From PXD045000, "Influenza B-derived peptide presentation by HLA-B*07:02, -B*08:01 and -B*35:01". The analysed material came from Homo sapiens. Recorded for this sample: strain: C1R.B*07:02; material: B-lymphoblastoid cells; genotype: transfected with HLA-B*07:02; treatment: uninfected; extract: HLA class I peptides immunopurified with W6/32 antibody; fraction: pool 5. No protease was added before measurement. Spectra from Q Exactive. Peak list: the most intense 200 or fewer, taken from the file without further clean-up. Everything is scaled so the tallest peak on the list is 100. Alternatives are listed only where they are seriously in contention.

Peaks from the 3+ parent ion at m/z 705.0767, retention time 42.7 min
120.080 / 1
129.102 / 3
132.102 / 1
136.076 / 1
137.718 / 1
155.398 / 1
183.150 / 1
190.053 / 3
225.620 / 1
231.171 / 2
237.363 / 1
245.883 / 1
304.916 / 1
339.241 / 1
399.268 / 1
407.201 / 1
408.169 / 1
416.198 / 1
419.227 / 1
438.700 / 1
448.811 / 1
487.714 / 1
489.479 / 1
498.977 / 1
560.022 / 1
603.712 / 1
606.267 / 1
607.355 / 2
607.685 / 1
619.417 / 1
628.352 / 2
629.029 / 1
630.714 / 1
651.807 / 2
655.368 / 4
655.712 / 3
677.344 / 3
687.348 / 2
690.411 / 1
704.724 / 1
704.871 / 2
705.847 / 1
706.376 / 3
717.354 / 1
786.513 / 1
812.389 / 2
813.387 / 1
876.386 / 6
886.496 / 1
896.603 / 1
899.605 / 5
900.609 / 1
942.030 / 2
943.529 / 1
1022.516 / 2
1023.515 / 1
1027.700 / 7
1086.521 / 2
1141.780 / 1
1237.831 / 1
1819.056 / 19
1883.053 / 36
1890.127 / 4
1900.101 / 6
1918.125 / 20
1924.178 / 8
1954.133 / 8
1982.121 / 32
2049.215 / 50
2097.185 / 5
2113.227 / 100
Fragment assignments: 132.102 [y1 +L] | 231.171 [y2 +V] | 786.513 [y7] | 899.605 [y8 +L] | 1027.700 [y9 +K] | 1237.831 [y11 +PI] | 619.417 [y11^2] | 1924.178 [y17] | 190.053 [b1 +(ac)-M(ox)] | 876.386 [b7] | 438.700 [b7^2] | 1086.521 [b9 +PI] | 1883.053 [b16] | 942.030 [b16^2] | 1982.121 [b17 +V] | 812.389 [b7-64] | 1819.056 [b16-64] | 1918.125 [b17-64] | 1954.133 [a17] | 2113.227 [precursor] | 339.241 [internal PIK] | 813.387 [b7-64 M+1] | 900.609 [y8 M+1]
ID: (ac)-M(ox)DTSRVQPIKLARVTKVL (highly likely, 90%)
Intensity explained: 70%
Cleavages seen: 7 of 17
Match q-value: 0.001
Taxon: Homo sapiens
Measured neutral mass: 2112.208 Da